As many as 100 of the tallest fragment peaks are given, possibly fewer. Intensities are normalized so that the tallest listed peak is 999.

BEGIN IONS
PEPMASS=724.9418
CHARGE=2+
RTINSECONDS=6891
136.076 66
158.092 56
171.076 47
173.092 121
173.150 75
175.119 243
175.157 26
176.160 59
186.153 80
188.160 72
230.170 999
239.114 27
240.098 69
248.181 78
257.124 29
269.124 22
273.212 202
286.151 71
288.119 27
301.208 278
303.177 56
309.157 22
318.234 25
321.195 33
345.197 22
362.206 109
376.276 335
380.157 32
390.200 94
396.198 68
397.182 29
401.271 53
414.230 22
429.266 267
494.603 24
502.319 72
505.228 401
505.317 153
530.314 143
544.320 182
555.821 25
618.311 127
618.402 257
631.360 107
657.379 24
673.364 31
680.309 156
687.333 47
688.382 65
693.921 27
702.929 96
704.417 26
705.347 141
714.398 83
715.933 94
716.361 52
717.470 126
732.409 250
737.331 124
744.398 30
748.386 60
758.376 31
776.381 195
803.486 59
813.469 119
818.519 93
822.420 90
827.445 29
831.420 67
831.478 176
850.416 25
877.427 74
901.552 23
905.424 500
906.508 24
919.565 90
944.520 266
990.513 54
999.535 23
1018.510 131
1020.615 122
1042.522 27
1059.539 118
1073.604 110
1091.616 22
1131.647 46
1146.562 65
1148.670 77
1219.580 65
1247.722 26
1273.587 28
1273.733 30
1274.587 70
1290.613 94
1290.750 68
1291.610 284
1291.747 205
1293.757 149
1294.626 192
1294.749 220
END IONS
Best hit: [+229.1629]-AQTTTVLEK[+229.1629]
Posterior probability: 99%
Modified residues: a TMT 6/10/11-plex tag on the N-terminus and a TMT 6/10/11-plex tag on K9
Chemical formula: C58[13C]8H115N13[15N]2O20
Error: +2.7 ppm
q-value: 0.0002
Protein: Integrin alpha-X (ITGAX, P20702)
Protein positions: 1091-1099
Matched peaks: 230.170 = tag ion, 273.212 = a(1)+, 301.208 = b(1)+, 376.276 = y(1)+, 401.271 = a(2)+, 429.266 = b(2)+, 502.319 = a(3)+, 505.317 = y(2)+, 530.314 = b(3)+, 618.402 = y(3)+, 631.360 = b(4)+, 704.417 = a(5)+, 714.398 = b(5)-H2O+, 715.933 = p-H2O++, 717.470 = y(4)+, 732.409 = b(5)+, 803.486 = a(6)+, 813.469 = b(6)-H2O+, 818.519 = y(5)+, 831.478 = b(6)+, 901.552 = y(6)-H2O+, 919.565 = y(6)+, 1020.615 = y(7)+, 1073.604 = b(8)+, 1131.647 = y(8)-NH3+, 1148.670 = y(8)+
Looks chimeric with: [+229.1629]-C[+57.0215]DISAEIQQR, 2+, precursor 724.87. Ions: 175.119 = y(1)+, 303.177 = y(2)+, 505.228 = b(2)+, 544.320 = y(4)+, 618.311 = b(3)+, 673.364 = y(5)+, 705.347 = b(4)+, 744.398 = y(6)+, 776.381 = b(5)+, 905.424 = b(6)+, 944.520 = y(8)+, 1018.510 = b(7)+, 1059.539 = y(9)+, 1146.562 = b(8)+

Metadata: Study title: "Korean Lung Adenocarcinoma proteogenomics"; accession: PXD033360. The biological material was derived from Homo sapiens. The sample: material: lung tissue; clinical group: never-smoker lung adenocarcinoma without EGFR or ALK alteration; extract: tryptic peptides, high-pH reversed-phase fraction, global proteome; fraction: 19. Protease for the digest: trypsin. Precursors were fragmented using HCD; instrument: Q Exactive.